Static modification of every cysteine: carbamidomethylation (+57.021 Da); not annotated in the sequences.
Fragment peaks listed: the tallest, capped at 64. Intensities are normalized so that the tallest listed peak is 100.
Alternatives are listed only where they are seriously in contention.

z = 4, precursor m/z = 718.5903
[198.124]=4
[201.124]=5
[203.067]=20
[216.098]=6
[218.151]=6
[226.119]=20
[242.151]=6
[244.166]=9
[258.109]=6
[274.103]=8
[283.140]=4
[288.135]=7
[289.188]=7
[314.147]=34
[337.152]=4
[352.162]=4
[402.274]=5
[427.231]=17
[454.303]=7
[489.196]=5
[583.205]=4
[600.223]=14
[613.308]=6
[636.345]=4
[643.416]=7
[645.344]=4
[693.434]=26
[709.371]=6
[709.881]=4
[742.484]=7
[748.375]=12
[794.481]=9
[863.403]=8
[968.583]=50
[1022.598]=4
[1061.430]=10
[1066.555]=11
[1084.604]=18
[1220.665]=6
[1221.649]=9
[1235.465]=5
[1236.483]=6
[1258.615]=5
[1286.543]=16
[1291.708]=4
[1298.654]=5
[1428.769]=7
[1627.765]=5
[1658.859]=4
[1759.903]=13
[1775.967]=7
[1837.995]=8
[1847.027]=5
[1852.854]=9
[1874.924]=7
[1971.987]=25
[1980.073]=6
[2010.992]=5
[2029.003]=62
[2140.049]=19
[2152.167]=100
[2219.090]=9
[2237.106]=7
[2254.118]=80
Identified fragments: y2 218.151, y3 289.188, y4 402.274, y6 643.416, y7 742.484, y9 968.583, y11 1220.665, y12 1291.708, y13 1428.769, y15 1658.859, y16 1759.903, y17 1874.924, y18 1971.987, y19 2029.003, y21 2254.118, b2 203.067, b3 274.103, b5 489.196, y2-17 201.124, y19-18 2010.992, y20-17 2140.049, y21-17 2237.106, b6-18 600.223, internal PQ-28 198.124, internal NT 216.098, internal PQ 226.119, internal LQ 242.151, internal PQG 283.140, internal VLQL 454.303
Proposed sequence: SDANTEPQGPDTTEHAHDPEVLQLAAK
P(correct): 0.99
Formula: C120H187N35O47; Precursor mass error: +0.1 ppm; Share of listed intensity explained: 51%; Bonds covered: 18 of 26; Source protein: Ankyrin repeats (3 copies) (SRIMR7_16680, A0ABY3Z0K8); Neutral mass: 2870.332 Da; Order not fixed by the main ion series: S1-D2, N4-T5, P7-Q8, T13-E14, H17-D18, P19-E20, L22-Q23, A26-K27

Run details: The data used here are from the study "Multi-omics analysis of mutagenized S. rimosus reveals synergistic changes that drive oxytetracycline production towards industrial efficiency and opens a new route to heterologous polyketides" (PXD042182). The sample originates from Streptomyces rimosus subsp. rimosus. Recorded for this sample: material: cells. Cleavage enzyme: trypsin. Instrument used: Q Exactive HF. Note that fragments of known charge are reported as if singly charged.